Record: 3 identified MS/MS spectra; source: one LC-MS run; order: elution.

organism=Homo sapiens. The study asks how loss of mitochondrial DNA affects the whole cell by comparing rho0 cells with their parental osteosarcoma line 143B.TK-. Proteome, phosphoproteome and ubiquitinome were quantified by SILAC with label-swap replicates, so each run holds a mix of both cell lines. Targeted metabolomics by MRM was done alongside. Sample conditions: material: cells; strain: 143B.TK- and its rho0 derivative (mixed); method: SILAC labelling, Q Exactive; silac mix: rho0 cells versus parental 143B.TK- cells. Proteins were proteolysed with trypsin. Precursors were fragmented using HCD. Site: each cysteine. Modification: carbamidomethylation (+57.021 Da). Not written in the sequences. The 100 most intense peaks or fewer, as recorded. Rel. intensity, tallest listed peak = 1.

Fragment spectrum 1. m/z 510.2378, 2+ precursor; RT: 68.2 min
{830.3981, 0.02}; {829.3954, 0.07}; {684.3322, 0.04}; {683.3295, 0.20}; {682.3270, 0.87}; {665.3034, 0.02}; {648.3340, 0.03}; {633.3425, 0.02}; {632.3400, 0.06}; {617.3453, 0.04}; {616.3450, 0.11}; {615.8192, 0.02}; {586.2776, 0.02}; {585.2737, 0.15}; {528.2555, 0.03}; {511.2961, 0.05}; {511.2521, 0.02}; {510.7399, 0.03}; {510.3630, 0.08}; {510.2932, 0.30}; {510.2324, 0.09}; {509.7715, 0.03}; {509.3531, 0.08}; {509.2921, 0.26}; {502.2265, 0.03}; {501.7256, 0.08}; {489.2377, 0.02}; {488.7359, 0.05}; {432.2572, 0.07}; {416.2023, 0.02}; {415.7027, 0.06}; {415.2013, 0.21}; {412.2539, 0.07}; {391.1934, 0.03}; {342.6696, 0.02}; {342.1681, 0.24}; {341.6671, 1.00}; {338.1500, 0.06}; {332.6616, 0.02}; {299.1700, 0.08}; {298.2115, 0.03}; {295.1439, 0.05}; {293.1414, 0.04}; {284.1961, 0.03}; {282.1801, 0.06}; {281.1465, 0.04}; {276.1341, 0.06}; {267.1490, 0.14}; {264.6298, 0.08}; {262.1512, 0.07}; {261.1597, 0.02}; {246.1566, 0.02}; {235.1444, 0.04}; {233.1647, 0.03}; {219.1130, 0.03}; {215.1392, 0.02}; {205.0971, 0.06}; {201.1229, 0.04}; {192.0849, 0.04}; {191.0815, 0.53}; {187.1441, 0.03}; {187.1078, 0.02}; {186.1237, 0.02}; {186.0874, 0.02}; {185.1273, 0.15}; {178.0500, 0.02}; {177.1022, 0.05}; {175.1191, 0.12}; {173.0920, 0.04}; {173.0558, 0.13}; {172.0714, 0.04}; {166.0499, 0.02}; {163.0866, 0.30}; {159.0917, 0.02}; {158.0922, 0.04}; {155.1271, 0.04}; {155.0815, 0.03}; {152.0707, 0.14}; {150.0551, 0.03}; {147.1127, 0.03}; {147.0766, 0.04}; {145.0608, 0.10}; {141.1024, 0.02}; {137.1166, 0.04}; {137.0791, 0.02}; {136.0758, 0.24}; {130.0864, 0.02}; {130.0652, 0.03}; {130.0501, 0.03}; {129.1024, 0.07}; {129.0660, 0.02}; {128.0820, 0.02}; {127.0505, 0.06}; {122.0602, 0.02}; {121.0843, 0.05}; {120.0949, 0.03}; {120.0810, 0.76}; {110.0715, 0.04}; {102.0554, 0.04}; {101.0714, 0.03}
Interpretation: (carb)-FFPGHESR (99%)
Modified residues: carbamylation on the N-terminus
Elemental formula: C46H62N14O13
From protein: U3 small nucleolar RNA-associated protein 4 homolog (UTP4, Q969X6)
Peak labels:
341.6671 y6 2+
682.3270 y6
120.0810 imm F
191.0815 b1
163.0866 a1
342.1681 y6 2+ iso1
415.2013 y7 2+
683.3295 y6 iso1
585.2737 y5
175.1191 y1
501.7256 prec-NH3 2+
264.6298 y4 2+
262.1512 y2
829.3954 y7
415.7027 y7 2+ iso1
338.1500 b2
121.0843 imm F iso1
102.0554 imm E
684.3322 y6 iso2
293.1414 y5 2+
192.0849 b1 iso1
158.0922 y1-NH3
110.0715 imm H
391.1934 y3
528.2555 y4
155.0815 internal PG
502.2265 prec-NH3 2+ iso1
586.2776 y5 iso1
665.3034 y6-NH3
416.2023 y7 2+ iso2
342.6696 y6 2+ iso2
830.3981 y7 iso1
332.6616 y6-H2O 2+

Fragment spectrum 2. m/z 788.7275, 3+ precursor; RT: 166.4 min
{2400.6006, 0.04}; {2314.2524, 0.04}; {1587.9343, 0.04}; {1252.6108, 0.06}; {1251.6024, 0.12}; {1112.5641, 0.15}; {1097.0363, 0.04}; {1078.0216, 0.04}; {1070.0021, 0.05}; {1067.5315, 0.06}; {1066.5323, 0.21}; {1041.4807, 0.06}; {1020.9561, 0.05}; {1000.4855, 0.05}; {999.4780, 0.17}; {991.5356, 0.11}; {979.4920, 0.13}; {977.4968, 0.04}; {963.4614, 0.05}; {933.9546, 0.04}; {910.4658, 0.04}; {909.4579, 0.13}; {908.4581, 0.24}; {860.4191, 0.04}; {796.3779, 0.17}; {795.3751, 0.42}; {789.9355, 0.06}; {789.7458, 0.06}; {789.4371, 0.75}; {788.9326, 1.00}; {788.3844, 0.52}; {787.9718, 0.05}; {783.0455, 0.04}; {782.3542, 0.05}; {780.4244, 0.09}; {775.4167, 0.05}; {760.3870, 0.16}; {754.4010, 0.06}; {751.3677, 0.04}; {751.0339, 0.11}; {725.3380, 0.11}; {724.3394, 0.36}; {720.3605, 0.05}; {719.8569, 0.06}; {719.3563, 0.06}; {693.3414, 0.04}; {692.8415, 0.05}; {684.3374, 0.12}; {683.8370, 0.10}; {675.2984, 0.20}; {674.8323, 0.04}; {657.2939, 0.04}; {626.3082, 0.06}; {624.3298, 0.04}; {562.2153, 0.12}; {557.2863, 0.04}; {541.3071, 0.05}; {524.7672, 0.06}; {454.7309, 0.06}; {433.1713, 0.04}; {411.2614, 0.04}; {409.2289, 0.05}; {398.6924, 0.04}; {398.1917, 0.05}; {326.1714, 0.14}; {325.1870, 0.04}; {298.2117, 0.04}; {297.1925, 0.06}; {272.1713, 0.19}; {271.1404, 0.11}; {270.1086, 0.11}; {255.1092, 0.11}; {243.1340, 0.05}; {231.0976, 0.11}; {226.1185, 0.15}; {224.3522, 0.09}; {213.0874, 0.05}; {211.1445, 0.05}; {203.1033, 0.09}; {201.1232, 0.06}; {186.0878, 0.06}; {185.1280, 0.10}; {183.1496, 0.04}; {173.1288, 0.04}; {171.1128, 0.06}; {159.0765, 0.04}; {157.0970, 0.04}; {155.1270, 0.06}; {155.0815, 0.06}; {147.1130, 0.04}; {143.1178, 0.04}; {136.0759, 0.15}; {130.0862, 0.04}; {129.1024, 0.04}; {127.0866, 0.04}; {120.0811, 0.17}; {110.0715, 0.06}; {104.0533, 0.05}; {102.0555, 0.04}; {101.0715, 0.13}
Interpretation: LPDLSLDNMIGQSAIAGEEHPR at M+1 (90%)
Modified residues: none
Elemental formula: C100H163N29O35S
From protein: WD repeat-containing protein 11 (WDR11, Q9BZH6)
Peak labels:
795.3751 y7
724.3394 y6
908.4581 y8
1066.5323 y10
272.1713 y2
796.3779 y7 iso1
999.4780 b9
1112.5641 b10
326.1714 b3
979.4920 y9
909.4579 y8 iso1
101.0715 imm Q
1251.6024 y12
725.3380 y6 iso1
454.7309 y8 2+
524.7672 y10-H2O 2+
754.4010 b7
110.0715 imm H
1252.6108 y12 iso1
626.3082 y12 2+
1067.5315 y10 iso1
211.1445 b2
409.2289 y3
398.1917 y7 2+
104.0533 imm M
1000.4855 b9 iso1
910.4658 y8 iso2
183.1496 a2
398.6924 y7 2+ iso1
102.0555 imm E

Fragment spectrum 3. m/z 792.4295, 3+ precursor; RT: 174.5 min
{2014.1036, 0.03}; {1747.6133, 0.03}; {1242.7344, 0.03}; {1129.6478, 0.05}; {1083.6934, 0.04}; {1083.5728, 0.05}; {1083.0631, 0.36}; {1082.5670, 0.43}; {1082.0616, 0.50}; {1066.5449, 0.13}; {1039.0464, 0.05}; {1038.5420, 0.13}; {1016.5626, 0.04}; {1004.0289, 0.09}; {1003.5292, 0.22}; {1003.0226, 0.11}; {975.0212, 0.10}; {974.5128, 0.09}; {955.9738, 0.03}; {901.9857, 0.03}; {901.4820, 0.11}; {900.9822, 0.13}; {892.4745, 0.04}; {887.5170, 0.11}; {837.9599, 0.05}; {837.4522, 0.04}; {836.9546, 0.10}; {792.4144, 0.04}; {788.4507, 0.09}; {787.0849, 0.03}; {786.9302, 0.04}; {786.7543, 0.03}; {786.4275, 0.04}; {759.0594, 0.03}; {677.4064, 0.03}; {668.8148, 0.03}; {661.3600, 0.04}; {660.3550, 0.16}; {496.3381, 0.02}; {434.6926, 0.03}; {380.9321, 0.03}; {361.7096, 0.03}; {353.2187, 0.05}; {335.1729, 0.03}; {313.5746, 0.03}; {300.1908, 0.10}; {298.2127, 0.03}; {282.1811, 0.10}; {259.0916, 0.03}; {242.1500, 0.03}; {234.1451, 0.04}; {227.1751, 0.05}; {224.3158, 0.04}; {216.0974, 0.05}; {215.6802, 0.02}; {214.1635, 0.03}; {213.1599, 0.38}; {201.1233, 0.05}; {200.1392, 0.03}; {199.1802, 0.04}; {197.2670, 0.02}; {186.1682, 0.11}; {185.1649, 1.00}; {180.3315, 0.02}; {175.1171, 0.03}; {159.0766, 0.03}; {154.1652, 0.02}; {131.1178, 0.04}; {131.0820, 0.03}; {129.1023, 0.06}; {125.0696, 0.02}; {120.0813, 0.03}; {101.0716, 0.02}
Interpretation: LVSAGFQTAEELLEVKPSELSK (99%)
Modified residues: none
Elemental formula: C106H175N25O36
From protein: DNA repair protein RAD51 homolog 3 (RAD51C, O43502)
Peak labels:
185.1649 a2
1082.0616 y20 2+
1082.5670 y20 2+ iso1
213.1599 b2
1083.0631 y20 2+ iso2
1003.5292 y18 2+ iso1
660.3550 y6
900.9822 y16 2+
1038.5420 y19 2+
186.1682 a2 iso1
887.5170 y8
1003.0226 y18 2+
901.4820 y16 2+ iso1
282.1811 b3-H2O
836.9546 y15 2+
300.1908 b3
975.0212 y17 2+ iso1
974.5128 y17 2+
1004.0289 y18 2+ iso2
788.4507 y7
129.1023 y1-H2O
837.9599 y15 2+ iso2
353.2187 b4-H2O
201.1233 internal LS
1129.6478 y10
1083.5728 y20 2+ iso3
227.1751 internal LL
1039.0464 y19 2+ iso1
216.0974 internal SAG
786.4275 y14 2+
786.9302 y14 2+ iso1
234.1451 y2
892.4745 y16-NH3 2+
1016.5626 y9
661.3600 y6 iso1
837.4522 y15 2+ iso1
199.1802 internal LL-CO
120.0813 imm F
159.0766 internal SA
1242.7344 y11
901.9857 y16 2+ iso2
259.0916 internal EE
214.1635 b2 iso1
131.0820 internal SA-CO
101.0716 imm Q